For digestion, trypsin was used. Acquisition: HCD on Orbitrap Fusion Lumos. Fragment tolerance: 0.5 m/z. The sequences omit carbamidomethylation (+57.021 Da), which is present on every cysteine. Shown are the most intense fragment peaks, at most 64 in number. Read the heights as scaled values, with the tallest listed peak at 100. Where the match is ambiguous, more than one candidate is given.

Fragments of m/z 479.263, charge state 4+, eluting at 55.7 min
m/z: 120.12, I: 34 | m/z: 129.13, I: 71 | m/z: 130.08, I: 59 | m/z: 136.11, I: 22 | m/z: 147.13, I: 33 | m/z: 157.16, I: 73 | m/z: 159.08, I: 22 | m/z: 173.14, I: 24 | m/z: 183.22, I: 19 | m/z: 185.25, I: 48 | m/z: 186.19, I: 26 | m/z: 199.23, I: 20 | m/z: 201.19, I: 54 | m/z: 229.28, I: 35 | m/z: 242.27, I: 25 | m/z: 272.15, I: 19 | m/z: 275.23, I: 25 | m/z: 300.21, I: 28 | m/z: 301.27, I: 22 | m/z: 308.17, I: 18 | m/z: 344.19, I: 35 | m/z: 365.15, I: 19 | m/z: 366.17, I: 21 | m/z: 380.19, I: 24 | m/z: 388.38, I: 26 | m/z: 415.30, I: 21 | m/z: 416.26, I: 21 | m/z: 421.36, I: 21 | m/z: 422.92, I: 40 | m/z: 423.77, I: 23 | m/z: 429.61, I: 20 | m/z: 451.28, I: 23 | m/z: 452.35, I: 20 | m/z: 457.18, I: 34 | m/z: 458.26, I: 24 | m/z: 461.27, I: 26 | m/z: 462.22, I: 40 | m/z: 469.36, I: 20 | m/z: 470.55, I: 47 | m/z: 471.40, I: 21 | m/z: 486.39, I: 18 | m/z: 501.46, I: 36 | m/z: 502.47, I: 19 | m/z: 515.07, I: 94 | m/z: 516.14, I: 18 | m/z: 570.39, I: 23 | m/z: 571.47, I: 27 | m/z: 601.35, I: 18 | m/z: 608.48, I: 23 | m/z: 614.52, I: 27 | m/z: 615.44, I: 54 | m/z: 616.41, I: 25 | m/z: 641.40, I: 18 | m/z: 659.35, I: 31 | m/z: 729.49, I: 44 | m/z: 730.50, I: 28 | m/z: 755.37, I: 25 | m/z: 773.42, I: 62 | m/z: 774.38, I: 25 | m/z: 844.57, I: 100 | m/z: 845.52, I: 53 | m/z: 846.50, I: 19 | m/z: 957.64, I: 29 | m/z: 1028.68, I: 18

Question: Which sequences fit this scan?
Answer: GKNWDGDIALDDILLKK [very strong, 99%]

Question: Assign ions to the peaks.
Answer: 129.13 y1-H2O, 147.13 y1, 159.08 Imm-W, 272.15 a3, 275.23 y2, 300.21 b3, 388.38 y3, 422.92 y7++, 486.39 b4, 501.46 y4, 515.07 y9++, 571.47 y10++, 601.35 b5, 614.52 y5, 729.49 y6, 773.42 b7, 774.38 b7 iso1, 844.57 y7, 845.52 y7 iso1, 957.64 y8, 1028.68 y9

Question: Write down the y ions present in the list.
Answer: y1, y2, y3, y4, y5, y6, y7, y8, y9 and y10.

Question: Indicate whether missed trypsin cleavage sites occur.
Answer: The sequence shows 2: after K2 and K16.

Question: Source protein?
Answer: Metalloendopeptidase (A0A913YF31), residues 549 to 565; the same sequence is also encoded elsewhere (other genes: 1).